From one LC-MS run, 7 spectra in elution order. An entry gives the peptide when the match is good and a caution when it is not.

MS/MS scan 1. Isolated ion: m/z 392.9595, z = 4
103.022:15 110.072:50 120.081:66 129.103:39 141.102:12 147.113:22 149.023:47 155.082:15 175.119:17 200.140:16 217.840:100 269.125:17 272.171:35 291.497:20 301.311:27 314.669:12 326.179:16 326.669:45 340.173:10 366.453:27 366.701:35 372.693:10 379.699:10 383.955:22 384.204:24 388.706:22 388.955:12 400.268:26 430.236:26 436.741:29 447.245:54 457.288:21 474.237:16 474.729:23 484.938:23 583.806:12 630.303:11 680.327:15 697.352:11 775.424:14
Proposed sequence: QQRFHPGNFGPRK
Confidence in the match: high, 90%
Modifications: none | Theoretical neutral mass: 1567.8120 Da | Bonds covered: 5 of 12
Peak annotations:
ion	m/z
Imm-H	110.07
Imm-F	120.08
y1-H2O	129.10
y1	147.11
int PGN	269.13
y8+++	291.50
b5-H2O++	340.17
y7-NH3++	379.70
parent-NH3++++	388.71
parent-NH3++++ 13C	388.96
y3	400.27
y8++	436.74
y4	457.29
b8-H2O++	474.24
b8-NH3++	474.73
b5-NH3	680.33
b5	697.35
y7	775.42

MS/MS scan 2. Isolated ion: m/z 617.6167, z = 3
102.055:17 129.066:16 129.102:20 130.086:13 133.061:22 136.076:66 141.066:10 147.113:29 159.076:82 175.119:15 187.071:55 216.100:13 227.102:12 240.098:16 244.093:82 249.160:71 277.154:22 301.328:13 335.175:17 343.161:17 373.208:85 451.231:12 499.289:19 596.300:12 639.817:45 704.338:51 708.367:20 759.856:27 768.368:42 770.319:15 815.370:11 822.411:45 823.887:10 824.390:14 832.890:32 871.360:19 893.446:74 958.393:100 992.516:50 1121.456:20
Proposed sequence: DAEQESQMRAEIQGMK
Confidence in the match: high, 90%
Modifications: none | Theoretical neutral mass: 1849.8298 Da | Bonds covered: 7 of 15
Peak annotations:
ion	m/z
Imm-E	102.06
y1-H2O	129.10
y1-NH3	130.09
y1	147.11
a2	159.08
b2	187.07
y3	335.18
y10++	596.30
y11++	639.82
y12++	704.34
y13-NH3++	759.86
y13++	768.37
y14-H2O++	823.89
y14-H2O++ 13C	824.39
y14++	832.89
Further peaks fit a co-eluting peptide: IYSTCTDFER, 2+, precursor 617.77. Ions: y1 175.12, b2 277.15, y3 451.23, y6 770.32, y7 871.36, y8 958.39, y9 1121.46

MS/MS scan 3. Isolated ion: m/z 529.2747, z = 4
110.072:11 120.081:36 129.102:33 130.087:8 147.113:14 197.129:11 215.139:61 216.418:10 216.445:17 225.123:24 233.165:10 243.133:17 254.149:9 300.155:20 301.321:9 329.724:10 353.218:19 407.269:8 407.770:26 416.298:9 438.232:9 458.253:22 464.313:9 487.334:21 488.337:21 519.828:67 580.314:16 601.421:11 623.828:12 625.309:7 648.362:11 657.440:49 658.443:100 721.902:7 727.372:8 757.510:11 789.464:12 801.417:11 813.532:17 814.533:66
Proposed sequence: FHALSSPQSPFPTTPTSRR
Confidence in the match: low, 60%
Peak annotations:
ion	m/z
Imm-H	110.07
Imm-F	120.08
y8++	458.25
y10++	580.31
y11++	623.83
b6-H2O	625.31
y13-H2O++	727.37
y7-NH3	801.42
Further peaks fit a co-eluting peptide: ELGVGLALRK, 2+, precursor 528.33. Ions: y1 147.11, b2 243.13, b3 300.16, y3 416.30, y4 487.33, y6 657.44, y8 813.53

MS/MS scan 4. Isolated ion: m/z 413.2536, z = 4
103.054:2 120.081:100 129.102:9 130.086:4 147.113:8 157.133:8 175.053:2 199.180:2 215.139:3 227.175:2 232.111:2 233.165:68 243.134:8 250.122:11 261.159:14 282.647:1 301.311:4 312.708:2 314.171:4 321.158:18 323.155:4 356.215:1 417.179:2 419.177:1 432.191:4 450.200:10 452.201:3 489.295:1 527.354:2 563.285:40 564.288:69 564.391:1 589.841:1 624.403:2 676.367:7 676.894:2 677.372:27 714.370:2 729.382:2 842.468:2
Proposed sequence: AILSIREDKPPLAVK
Confidence in the match: high, 90%
Modifications: none | Theoretical neutral mass: 1648.9876 Da | Bonds covered: 5 of 14
Peak annotations:
ion	m/z
y1-H2O	129.10
y1-NH3	130.09
y1	147.11
a2	157.13
y6++	312.71
y13+++	489.30
y5	527.35
y6	624.40
y12++	676.89

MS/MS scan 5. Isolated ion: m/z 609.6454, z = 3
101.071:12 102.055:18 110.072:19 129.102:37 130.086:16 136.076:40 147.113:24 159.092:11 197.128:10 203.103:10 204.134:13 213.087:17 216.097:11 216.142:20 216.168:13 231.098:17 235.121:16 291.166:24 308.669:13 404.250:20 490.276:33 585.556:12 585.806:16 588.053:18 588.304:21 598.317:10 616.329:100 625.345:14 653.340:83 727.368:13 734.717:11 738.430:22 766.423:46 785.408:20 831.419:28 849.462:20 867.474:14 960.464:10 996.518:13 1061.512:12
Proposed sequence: RFSVYITESQPDLSGK
Confidence in the match: very high, 99%
Modifications: none | Theoretical neutral mass: 1825.9210 Da | Bonds covered: 10 of 15
Peak annotations:
ion	m/z
Imm-Q	101.07
Imm-E	102.06
y1-H2O	129.10
y1-NH3	130.09
Imm-Y	136.08
y1	147.11
int TE-CO	203.10
y2	204.13
int PD	213.09
int SQ	216.10
int TE	231.10
y3	291.17
y6++	308.67
y4	404.25
b4	490.28
y6-H2O	598.32
y6	616.33
a5	625.35
b5	653.34
y7-NH3	727.37
a6	738.43
b6	766.42
y8	831.42
b7-H2O	849.46
b7	867.47
y9	960.46
b8	996.52
y10	1061.51

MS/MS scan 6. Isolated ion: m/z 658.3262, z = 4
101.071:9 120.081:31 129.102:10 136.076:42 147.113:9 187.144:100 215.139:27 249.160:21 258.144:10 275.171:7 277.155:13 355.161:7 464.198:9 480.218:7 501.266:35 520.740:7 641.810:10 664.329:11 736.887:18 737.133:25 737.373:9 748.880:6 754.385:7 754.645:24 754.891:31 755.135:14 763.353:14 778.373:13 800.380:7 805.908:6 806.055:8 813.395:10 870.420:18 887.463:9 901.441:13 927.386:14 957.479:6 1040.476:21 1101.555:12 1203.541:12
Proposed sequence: TLAGDVHIVRGDFDENLNYPEQK
Confidence in the match: high, 90%
Modifications: none | Theoretical neutral mass: 2629.2772 Da | Bonds covered: 9 of 22
Peak annotations:
ion	m/z
Imm-Q	101.07
Imm-F	120.08
y1-H2O	129.10
Imm-Y	136.08
y1	147.11
a2	187.14
b2	215.14
y2-NH3	258.14
y2	275.17
int PEQ	355.16
y4	501.27
y5	664.33
b14++	748.88
y6	778.37
y21+++	806.06
b15++	813.40
b16++	870.42

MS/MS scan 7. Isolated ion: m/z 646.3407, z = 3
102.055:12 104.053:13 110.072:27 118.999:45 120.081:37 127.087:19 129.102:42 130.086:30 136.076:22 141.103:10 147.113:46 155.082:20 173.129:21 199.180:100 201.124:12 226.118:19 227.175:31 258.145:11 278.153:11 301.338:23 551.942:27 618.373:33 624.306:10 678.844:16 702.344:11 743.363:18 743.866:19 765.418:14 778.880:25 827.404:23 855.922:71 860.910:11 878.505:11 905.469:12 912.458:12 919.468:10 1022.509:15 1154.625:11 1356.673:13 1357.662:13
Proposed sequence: ILGPAESDEFLARVYEK
Confidence in the match: very high, 99%
Modifications: none | Theoretical neutral mass: 1935.9942 Da | Bonds covered: 10 of 16
Peak annotations:
ion	m/z
Imm-E	102.06
Imm-F	120.08
int GP-CO	127.09
y1-H2O	129.10
y1-NH3	130.09
Imm-Y	136.08
y1	147.11
int GP	155.08
a2	199.18
int GPA	226.12
b2	227.18
y2-H2O	258.15
y14+++	551.94
y11++	678.84
y12++	743.36
y12++ 13C	743.87
y6	765.42
y13++	778.88
y14++	827.40
y15++	855.92
y7	878.51
y16++	912.46
y9	1154.63
y11	1356.67

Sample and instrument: This one is from Mus musculus. Digestion: trypsin. The measurements used Q Exactive HF as the mass spectrometer and HCD for fragmentation.